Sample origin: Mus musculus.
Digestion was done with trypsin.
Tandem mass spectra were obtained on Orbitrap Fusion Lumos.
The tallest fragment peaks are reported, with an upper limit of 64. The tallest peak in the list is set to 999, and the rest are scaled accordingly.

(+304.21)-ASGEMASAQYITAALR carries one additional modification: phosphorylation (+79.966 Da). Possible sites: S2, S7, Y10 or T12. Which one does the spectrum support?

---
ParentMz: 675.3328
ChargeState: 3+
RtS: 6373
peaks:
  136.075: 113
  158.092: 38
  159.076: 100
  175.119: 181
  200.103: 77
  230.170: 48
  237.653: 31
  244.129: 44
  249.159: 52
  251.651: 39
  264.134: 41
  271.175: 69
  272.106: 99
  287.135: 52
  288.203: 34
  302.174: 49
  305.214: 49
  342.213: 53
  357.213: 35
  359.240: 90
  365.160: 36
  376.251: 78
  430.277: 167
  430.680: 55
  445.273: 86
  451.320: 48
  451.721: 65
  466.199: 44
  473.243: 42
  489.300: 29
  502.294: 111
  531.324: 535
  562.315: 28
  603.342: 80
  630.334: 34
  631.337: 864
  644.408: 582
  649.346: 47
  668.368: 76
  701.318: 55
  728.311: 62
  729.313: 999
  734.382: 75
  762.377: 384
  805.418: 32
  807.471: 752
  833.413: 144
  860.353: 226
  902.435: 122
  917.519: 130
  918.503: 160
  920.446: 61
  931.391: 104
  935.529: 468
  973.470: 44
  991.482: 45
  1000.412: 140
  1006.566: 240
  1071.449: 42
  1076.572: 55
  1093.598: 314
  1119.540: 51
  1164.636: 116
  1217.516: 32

Modification at S2 explains b(4) at 729.313, b(5) at 860.353 and y(10) at 1093.598; modification at S7 does not. With the modification on S2 there is a fit to b(4) at 729.313, y(7) at 807.471 and y(8) at 935.529; with it on Y10 there is not. When tested against y(6) at 644.408, b(4) at 729.313 and y(7) at 807.471, the placement at S2 holds and the placement at T12 does not. Assigned site S2: (+304.21)-AS(+79.97)GEMASAQYITAALR.

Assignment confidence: confident
Assignments: Y immonium at 136.075 | y(1)-NH3 at 158.092 | internal AS at 159.076 | y(1) at 175.119 | internal AQ at 200.103 | internal TAA at 244.129 | y(2)-NH3 at 271.175 | internal SAQ at 287.135 | y(2) at 288.203 | tag ion at 305.214 | y(3)-NH3 at 342.213 | internal ITAA at 357.213 | y(3) at 359.240 | b(1) at 376.251 | y(4) at 430.277 | b(2)-H3PO4 at 445.273 | b(3)-H3PO4 at 502.294 | y(5) at 531.324 | b(4)-H3PO4 at 631.337 | y(6) at 644.408 | a(4) at 701.318 | b(4) at 729.313 | b(5)-H3PO4 at 762.377 | y(7) at 807.471 | b(6)-H3PO4 at 833.413 | b(5) at 860.353 | y(8)-H2O at 917.519 | y(8)-NH3 at 918.503 | b(7)-H3PO4 at 920.446 | b(6) at 931.391 | y(8) at 935.529 | b(8)-H3PO4 at 991.482 | b(7)-H2O at 1000.412 | y(9) at 1006.566 | b(8)-H2O at 1071.449 | y(10)-NH3 at 1076.572 | y(10) at 1093.598 | b(9)-H3PO4 at 1119.540 | y(11) at 1164.636 | b(9) at 1217.516